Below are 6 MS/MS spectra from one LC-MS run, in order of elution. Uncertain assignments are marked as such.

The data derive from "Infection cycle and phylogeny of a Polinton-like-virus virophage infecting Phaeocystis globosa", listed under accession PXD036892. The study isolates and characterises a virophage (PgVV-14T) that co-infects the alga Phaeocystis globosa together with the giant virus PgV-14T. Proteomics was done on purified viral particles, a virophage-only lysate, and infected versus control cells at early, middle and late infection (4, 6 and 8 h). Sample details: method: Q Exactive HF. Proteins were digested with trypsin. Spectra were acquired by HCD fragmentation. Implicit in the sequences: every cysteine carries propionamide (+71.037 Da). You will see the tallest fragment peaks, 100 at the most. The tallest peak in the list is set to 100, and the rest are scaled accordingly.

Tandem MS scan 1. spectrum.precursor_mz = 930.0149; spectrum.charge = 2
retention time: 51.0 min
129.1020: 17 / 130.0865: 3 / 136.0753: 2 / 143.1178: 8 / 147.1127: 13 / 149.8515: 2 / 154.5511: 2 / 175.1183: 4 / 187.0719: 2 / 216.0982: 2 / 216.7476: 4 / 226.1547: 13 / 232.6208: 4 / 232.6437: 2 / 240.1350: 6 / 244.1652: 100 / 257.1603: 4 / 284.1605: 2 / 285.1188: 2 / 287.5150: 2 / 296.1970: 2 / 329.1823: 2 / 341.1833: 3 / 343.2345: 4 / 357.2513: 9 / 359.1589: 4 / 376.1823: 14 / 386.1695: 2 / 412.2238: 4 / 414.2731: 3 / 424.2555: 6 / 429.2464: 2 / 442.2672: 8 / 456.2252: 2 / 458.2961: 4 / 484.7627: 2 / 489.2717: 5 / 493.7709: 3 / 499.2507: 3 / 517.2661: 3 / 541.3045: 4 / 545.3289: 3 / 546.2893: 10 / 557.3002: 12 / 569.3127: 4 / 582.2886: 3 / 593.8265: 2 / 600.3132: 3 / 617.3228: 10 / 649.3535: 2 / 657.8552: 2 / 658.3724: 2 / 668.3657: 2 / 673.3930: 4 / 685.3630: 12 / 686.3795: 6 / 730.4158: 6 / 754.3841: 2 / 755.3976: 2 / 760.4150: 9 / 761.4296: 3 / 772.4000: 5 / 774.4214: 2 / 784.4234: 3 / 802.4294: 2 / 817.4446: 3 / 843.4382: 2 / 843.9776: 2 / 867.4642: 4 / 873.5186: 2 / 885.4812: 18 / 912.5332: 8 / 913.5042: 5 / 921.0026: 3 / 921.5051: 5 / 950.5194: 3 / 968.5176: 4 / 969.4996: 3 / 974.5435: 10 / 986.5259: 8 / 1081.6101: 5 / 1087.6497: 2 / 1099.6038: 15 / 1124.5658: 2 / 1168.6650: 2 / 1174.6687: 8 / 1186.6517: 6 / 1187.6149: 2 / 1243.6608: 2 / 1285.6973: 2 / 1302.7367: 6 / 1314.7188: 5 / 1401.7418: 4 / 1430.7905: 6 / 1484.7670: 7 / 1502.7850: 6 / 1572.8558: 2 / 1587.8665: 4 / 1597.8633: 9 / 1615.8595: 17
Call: ATNK[Methyl]QQSITISGASTLPK
How sure: probable
Calculated monoisotopic mass: 1858.0160 Da; Mass error: -0.4 ppm; Order taken from the database: A1-T2, N3-K4
Peak assignments:
y1+: 147.1127
y2+: 244.1652
y3+: 357.2513
y4+: 458.2961
y5+: 545.3289
y7+: 673.3930
y8+: 760.4150
y9+: 873.5186
y10+: 974.5435
y11+: 1087.6497
y12+: 1174.6687
y13+: 1302.7367
y14+: 1430.7905
y16++: 843.9776
b4+: 429.2464
b5+: 557.3002
b6+: 685.3630
b7+: 772.4000
b8+: 885.4812
b9+: 986.5259
b9++: 493.7709
b10+: 1099.6038
b11+: 1186.6517
b11++: 593.8265
b12+: 1243.6608
b13+: 1314.7188
b13++: 657.8552
b14+: 1401.7418
b15+: 1502.7850
b16+: 1615.8595
y1-H2O+: 129.1020
y1-NH3+: 130.0865
y2-H2O+: 226.1547
y13-NH3+: 1285.6973
b4-NH3+: 412.2238
b7-H2O+: 754.3841
b8-H2O+: 867.4642
b9-H2O+: 968.5176
b9-NH3+: 969.4996
b9-H2O++: 484.7627
b10-H2O+: 1081.6101
b10-H2O++: 541.3045
b13-NH3++: 649.3535
b15-H2O+: 1484.7670
b16-H2O+: 1597.8633
a16+: 1587.8665
prec-H2O++: 921.0026
prec-NH3++: 921.5051
TN internal: 216.0982
NK[Methyl] internal: 257.1603
QSI internal: 329.1823

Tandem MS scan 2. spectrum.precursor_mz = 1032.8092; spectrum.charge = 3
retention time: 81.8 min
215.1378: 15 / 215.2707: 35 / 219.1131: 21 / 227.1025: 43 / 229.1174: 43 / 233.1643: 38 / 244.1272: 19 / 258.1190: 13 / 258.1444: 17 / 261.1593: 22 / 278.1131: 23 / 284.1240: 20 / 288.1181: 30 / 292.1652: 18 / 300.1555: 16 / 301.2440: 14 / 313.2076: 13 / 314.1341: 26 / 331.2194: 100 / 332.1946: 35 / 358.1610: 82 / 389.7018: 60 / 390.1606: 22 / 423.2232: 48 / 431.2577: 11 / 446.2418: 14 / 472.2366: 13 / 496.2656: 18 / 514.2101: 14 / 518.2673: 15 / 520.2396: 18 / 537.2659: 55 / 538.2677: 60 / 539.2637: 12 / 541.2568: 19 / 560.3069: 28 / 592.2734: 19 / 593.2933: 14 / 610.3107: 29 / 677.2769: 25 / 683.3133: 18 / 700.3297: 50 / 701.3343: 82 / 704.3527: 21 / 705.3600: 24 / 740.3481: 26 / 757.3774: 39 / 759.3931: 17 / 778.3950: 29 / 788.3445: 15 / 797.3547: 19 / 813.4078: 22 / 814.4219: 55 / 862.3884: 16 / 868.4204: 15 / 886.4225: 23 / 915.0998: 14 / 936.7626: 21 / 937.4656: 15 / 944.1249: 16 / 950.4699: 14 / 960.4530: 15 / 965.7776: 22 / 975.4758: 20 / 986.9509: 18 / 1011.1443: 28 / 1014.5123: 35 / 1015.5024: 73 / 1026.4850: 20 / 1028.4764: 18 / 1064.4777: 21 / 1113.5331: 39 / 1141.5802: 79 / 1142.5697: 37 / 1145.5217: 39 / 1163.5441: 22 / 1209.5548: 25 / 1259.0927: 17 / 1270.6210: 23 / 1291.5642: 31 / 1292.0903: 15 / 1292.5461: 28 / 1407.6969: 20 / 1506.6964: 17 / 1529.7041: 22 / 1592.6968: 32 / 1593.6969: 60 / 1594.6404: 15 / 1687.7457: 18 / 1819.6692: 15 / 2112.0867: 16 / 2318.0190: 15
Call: SESPEYKGIMGYTEDQVVSTDFQGDRR via the M+2 peak
How sure: uncertain
Peak assignments:
y2+: 331.2194
y3+: 446.2418
y6+: 778.3950
y6++: 389.7018
y9++: 541.2568
y12+: 1407.6969
y12++: 704.3527
y17++: 986.9509
y2-H2O+: 313.2076
y9-NH3+: 1064.4777
y10-NH3+: 1163.5441

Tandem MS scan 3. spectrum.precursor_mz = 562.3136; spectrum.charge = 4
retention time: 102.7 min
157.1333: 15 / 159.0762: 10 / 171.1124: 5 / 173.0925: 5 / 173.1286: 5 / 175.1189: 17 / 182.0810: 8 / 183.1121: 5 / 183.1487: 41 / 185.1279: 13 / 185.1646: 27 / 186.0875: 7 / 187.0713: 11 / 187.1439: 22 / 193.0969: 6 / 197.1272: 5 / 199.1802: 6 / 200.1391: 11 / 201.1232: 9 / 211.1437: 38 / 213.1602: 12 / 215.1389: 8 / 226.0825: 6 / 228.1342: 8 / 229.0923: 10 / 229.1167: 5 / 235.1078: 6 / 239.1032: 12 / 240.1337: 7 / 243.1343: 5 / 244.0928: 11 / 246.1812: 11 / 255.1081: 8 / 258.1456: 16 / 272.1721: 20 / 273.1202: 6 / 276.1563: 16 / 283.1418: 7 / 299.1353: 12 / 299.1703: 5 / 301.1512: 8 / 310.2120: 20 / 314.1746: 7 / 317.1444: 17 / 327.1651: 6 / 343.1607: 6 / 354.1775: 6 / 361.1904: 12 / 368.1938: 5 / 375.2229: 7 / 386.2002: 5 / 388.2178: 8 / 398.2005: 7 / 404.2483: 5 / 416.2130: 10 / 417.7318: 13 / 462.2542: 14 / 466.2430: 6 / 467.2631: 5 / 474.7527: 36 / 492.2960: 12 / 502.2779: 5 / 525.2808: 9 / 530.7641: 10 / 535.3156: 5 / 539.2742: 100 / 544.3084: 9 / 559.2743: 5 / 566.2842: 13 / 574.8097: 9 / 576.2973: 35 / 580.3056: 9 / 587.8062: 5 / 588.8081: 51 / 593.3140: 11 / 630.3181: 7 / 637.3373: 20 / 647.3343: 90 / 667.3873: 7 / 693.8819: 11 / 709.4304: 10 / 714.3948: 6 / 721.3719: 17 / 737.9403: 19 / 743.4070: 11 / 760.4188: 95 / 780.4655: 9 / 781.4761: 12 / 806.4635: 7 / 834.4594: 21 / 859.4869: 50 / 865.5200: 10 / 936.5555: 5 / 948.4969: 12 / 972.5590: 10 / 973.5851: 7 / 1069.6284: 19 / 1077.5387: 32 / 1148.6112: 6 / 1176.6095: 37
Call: GHRIEQLNEVPLVLANSVEK via the M+1 peak
How sure: secure
Calculated monoisotopic mass: 2244.2226 Da; From protein: Large ribosomal subunit protein uL4 C-terminal domain-containing protein (PANT1444_LOCUS7470, A0A7S0EDW9); Order taken from the database: G1-E5, E19-K20
Peak assignments:
y2+: 276.1563
y3+: 375.2229
y4+: 462.2542
y5+: 576.2973
y6+: 647.3343
y7+: 760.4188
y8+: 859.4869
y10+: 1069.6284
y10++: 535.3156
b5+: 593.3140
b6+: 721.3719
b6++: 361.1904
b7+: 834.4594
b7++: 417.7318
b8+: 948.4969
b8++: 474.7527
b9+: 1077.5387
b9++: 539.2742
b10+: 1176.6095
b10++: 588.8081
b11++: 637.3373
b12++: 693.8819
b13++: 743.4070
y2-H2O+: 258.1456
y5-NH3+: 559.2743
b8-NH3++: 466.2430
b9-NH3++: 530.7641
a7+: 806.4635
a10+: 1148.6112
LA-CO internal: 157.1333
PL-CO internal: 183.1487
LA internal: 185.1279
LV-CO internal: 185.1646
AN internal: 186.0875
VP internal: 197.1272
LN-CO internal: 200.1391
EV-CO internal: 201.1232
PL internal: 211.1437
LV internal: 213.1602
IE-CO internal: 215.1389
NE-H2O internal: 226.0825
LN internal: 228.1342
EV internal: 229.1167
IE internal: 243.1343
NE internal: 244.0928
ANS-H2O internal: 255.1081
ANS internal: 273.1202
NSV-H2O internal: 283.1418
LAN internal: 299.1703
NSV internal: 301.1512
VPL internal: 310.2120
NEV internal: 343.1607
LANS internal: 386.2002

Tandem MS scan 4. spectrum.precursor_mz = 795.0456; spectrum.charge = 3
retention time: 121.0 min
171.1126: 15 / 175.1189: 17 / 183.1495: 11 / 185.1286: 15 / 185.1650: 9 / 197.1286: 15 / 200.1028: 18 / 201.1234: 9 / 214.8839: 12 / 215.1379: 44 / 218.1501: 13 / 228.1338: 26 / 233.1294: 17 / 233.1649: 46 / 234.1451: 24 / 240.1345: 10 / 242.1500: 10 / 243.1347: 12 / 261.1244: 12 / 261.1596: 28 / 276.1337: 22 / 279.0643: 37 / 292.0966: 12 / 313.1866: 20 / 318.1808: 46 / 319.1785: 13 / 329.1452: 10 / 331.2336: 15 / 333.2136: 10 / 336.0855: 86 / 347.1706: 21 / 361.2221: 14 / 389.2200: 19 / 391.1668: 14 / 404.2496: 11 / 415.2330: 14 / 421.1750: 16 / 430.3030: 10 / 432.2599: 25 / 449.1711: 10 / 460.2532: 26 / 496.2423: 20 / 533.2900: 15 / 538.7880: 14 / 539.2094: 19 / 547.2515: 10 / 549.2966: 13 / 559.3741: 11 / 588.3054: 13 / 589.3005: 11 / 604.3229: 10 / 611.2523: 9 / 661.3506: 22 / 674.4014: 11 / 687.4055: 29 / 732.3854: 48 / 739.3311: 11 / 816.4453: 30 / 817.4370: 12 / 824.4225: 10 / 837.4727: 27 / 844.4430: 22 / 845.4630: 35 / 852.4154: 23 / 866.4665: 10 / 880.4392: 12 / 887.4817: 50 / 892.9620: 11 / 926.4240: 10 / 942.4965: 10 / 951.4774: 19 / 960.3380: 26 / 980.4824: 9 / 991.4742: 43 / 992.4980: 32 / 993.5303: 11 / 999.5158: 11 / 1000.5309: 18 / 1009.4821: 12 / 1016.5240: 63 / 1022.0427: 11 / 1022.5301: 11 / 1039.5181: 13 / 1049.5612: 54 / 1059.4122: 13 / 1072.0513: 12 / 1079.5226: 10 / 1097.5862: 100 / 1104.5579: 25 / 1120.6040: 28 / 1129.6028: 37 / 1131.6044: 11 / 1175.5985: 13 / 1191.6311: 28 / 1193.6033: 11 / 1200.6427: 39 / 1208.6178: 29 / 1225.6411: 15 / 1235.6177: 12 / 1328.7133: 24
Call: M[Dioxidation]DGIGYSGM[Oxidation]VVQPYYDSLLVK
How sure: favoured
Peak assignments:
y5+: 559.3741
y6+: 674.4014
y7+: 837.4727
y8+: 1000.5309
y9+: 1097.5862
y9++: 549.2966
y10+: 1225.6411
b2+: 279.0643
b3+: 336.0855
b4+: 449.1711
b9+: 960.3380
b10+: 1059.4122
y10-NH3+: 1208.6178
y10-H2O++: 604.3229
a4+: 421.1750

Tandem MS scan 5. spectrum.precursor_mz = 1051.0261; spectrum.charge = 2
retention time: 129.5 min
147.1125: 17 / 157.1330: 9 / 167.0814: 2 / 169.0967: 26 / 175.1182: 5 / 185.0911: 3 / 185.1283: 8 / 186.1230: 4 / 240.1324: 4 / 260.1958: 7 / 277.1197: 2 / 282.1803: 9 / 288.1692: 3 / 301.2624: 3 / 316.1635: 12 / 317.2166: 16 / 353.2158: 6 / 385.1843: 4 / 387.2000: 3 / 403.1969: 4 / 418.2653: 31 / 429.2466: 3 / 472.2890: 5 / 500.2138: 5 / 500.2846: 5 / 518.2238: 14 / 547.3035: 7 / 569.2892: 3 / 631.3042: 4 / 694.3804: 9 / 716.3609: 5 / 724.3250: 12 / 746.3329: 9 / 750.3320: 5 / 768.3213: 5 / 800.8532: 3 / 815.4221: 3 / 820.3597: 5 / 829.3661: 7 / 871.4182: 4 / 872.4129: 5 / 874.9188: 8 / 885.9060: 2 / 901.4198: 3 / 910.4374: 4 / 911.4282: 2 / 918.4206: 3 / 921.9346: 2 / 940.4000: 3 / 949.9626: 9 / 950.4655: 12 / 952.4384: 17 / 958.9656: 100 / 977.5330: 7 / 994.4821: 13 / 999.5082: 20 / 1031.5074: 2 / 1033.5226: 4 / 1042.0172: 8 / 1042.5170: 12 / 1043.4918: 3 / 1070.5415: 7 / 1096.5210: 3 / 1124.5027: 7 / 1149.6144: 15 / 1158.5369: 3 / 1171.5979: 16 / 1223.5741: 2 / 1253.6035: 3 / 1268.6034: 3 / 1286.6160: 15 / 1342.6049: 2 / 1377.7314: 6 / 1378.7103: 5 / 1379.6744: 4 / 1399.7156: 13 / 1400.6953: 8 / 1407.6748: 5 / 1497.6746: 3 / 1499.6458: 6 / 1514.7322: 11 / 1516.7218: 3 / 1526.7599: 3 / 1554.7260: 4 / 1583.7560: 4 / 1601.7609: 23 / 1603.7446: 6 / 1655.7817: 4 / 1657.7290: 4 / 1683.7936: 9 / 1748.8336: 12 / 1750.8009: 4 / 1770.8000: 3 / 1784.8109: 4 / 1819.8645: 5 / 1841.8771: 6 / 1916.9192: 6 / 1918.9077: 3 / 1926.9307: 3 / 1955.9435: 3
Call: not identified

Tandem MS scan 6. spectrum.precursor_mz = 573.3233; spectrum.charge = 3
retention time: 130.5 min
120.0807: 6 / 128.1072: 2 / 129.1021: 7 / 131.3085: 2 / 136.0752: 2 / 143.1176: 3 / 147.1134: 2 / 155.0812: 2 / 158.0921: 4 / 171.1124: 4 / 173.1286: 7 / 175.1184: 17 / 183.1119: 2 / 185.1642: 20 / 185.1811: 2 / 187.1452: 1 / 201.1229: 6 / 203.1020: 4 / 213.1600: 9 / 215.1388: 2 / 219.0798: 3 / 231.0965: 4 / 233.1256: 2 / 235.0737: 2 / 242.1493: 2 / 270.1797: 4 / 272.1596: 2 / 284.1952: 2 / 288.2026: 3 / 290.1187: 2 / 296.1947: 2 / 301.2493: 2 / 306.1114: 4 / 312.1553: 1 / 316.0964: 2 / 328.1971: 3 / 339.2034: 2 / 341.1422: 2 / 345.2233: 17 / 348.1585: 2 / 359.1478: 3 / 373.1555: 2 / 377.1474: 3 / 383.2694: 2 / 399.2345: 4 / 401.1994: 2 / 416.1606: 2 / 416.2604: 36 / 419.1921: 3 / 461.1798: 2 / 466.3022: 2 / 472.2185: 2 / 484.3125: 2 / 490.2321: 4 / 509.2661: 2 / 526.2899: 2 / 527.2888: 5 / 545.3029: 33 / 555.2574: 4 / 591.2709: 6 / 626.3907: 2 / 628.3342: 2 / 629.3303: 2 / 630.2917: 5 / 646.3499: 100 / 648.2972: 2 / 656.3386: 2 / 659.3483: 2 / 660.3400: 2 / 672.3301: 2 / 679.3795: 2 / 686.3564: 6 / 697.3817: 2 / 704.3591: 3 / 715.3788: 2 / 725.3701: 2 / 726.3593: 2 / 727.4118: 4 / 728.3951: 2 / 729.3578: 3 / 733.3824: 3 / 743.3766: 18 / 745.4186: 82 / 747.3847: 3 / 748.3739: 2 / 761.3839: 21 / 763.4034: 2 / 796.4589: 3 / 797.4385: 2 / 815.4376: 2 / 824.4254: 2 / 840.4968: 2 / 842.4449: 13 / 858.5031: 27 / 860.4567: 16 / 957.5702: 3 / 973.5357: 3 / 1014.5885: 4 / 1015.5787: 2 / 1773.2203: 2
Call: no reliable match